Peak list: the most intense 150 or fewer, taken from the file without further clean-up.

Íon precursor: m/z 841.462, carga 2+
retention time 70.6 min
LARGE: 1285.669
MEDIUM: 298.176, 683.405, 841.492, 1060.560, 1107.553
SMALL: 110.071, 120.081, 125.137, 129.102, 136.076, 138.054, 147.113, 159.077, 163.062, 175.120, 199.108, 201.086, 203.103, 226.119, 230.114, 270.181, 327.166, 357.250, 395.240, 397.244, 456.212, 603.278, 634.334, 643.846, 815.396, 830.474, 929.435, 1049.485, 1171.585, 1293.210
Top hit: [+27.9949]-VAVVPQTEFPTGAPLK, probability 0.40; else another sequence or form, probability 0.60
Annotation: 147.113 y1, 357.250 y3, 683.405 y7, 830.474 y8, 1060.560 y10, 1285.669 y12, 199.108 b2, 298.176 b3, 397.244 b4, 129.102 y1-18, 1171.585 y11-17, 634.334 y12-18^2, 270.181 a3, 159.077 internal-TG, 226.119 internal-PQ, 230.114 internal-QT, 327.166 internal-PQT, 603.278 internal-PQTEF, 120.081 imm. F

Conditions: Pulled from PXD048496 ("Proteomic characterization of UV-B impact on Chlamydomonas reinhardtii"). The biological material was derived from Chlamydomonas reinhardtii. The study examines how UV-B exposure changes the proteome of the green alga Chlamydomonas reinhardtii, with attention to photoprotection and light-harvesting complex proteins. Cells were exposed to UV-B or kept under a UV-B-blocking filter, both under dim white light, for 16 h, in three biological replicates each. Conditions of this sample: material: cells, membrane-enriched pellet; treatment: UV-B; time: 16 h; medium: High Salt Medium. Protease used: trypsin. Data were collected on Q Exactive HF.